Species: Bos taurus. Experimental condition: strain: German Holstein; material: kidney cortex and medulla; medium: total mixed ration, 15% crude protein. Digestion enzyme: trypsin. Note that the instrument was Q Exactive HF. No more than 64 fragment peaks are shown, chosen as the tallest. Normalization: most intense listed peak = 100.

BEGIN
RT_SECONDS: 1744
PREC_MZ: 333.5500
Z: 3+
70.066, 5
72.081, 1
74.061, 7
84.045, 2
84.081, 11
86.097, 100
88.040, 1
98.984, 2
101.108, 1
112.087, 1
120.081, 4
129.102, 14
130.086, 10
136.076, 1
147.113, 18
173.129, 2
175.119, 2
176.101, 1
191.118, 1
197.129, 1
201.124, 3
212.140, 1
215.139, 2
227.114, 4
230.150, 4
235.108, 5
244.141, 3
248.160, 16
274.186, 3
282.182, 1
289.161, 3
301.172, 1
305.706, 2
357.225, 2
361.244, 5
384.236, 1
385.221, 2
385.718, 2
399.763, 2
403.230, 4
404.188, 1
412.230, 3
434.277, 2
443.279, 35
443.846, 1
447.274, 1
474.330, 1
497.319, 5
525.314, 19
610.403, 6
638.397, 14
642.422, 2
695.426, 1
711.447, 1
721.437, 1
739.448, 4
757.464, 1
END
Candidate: LSRPAIITK
Match confidence: 99%
Chemical formula: C45H83N13O12
Monoisotopic mass: 997.6284 Da
Explained intensity: 84%
Cleavages seen: 7 of 8
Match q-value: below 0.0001
Source protein: Plasminogen (PLG, P06868)
Protein's organism: Bos taurus
Precursor neutral mass: 997.628 Da
Residues the ladder does not order: P4-A5
Fragment matches: P immonium = 70.066 | y_1++ = 74.061 | K-NH3 immonium = 84.081 | L/I immonium = 86.097 | K immonium = 101.108 | R-NH3 immonium = 112.087 | y_1-H2O+ = 129.102 | y_1-NH3+ = 130.086 | y_1+ = 147.113 | a_2+ = 173.129 | internal IT-H2O = 197.129 | b_2+ = 201.124 | internal IT = 215.139 | y_2-H2O+ = 230.150 | internal SR = 244.141 | y_2+ = 248.160 | internal PAI = 282.182 | b_3+ = 357.225 | y_3+ = 361.244 | y_7++ = 399.763 | internal SRPA = 412.230 | y_8-H2O++ = 434.277 | y_8++ = 443.279 | y_4+ = 474.330 | a_5+ = 497.319 | b_5+ = 525.314 | a_6+ = 610.403 | b_6+ = 638.397 | y_6+ = 642.422